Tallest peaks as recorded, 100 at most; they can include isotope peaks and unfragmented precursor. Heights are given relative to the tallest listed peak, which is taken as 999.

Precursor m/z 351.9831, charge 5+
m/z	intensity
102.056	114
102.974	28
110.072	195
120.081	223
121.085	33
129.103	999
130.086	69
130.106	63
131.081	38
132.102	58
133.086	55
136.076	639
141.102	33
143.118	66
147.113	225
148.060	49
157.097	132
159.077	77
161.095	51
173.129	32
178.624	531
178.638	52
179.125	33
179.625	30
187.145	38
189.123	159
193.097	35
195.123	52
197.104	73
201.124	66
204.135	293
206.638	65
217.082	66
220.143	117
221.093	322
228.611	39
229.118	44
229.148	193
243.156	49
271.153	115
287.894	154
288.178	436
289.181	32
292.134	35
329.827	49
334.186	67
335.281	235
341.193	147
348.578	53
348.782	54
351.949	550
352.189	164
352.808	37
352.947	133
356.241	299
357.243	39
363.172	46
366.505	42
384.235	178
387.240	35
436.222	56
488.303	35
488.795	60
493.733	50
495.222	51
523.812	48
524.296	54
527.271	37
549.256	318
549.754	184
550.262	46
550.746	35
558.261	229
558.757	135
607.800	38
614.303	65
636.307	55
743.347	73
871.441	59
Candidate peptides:
* GRGITGVEDKESWHGK | 0.99
Modifications: none
Elemental formula: C75H118N24O25
Intensity explained: 42%
Backbone bonds with an ion: 13 of 15
Species: Homo sapiens
Measured neutral mass: 1754.879 Da
Order not shown by the fragments: G1-G3
Identified fragments: 102.056 E immonium; 110.072 H immonium; 129.103 y1-H2O; 130.086 y1-NH3; 130.106 y1-H2O M+1; 147.113 y1; 197.104 b2-NH3; 204.135 y2; 243.156 a3; 271.153 b3; 341.193 y3; 348.578 prec-NH3^5; 348.782 prec-NH3^5 M+1; 356.241 a4; 357.243 a4 M+1; 363.172 y6-H2O^2; 384.235 b4; 436.222 y7^2; 493.733 y8^2; 524.296 b6-H2O; 527.271 y4; 549.256 y9-H2O^2; 549.754 y9-H2O^2 M+1; 558.261 y9^2; 607.800 y10^2; 614.303 y5; 636.307 y11^2; 743.347 y6; 871.441 y7

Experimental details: Origin (species): Homo sapiens. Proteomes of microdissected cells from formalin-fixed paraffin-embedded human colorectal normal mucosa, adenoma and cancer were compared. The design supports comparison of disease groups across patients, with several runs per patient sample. Experimental condition: material: colorectal tissue, microdissected cells (FFPE); clinical group: cancer. Proteins were subjected to digestion with trypsin. MS/MS fragmentation: HCD.